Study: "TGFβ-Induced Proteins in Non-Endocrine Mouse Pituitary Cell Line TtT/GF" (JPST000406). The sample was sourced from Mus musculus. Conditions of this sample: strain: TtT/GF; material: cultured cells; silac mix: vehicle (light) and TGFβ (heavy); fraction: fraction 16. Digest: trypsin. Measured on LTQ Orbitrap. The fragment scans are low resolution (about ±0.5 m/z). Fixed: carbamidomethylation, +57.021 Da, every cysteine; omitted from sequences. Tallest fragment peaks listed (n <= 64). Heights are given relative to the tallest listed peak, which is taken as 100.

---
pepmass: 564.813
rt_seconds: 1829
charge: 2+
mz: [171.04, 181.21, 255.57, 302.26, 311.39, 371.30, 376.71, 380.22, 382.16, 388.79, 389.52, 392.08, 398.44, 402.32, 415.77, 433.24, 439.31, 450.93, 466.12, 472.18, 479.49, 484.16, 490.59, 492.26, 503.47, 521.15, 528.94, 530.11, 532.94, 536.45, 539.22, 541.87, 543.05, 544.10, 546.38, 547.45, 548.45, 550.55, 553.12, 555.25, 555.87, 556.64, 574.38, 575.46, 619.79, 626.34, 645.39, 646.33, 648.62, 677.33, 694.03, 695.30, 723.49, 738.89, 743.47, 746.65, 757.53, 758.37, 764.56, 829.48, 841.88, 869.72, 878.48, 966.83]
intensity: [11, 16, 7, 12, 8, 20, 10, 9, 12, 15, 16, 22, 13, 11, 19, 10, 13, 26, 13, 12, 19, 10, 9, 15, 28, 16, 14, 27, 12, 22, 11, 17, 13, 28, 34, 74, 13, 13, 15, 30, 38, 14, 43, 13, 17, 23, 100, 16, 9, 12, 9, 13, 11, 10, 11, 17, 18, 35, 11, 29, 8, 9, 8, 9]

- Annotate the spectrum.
  y1 +R[Label:13C(6)] = 181.21; y4 +NHA = 503.47; y5 +A = 574.38; y6 +A = 645.39; y7 +L = 758.37; y8 +A = 829.48; y10++ +LE = 536.45; b2 +GL = 171.04; b5 +EAL = 484.16; b6 +A = 555.25; b7 +A = 626.34; b8-NH3 = 723.49; b4 or y3-H2O = 371.30; prec-H2O++ = 555.87; y5 isotope = 575.46; y6 isotope = 646.33

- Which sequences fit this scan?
  #1 GLEALAANHAR[Label:13C(6)] - 0.99

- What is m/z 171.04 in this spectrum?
  The peak at m/z 171.04 comes from b2, that is, the first 2 residues (GL), charge 1+.

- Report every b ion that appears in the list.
  b2, b5, b6 and b7.

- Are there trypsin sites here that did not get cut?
  No site was missed.

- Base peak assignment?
  m/z 645.39: y6, the last 6 residues (AANHAR), charge 1+.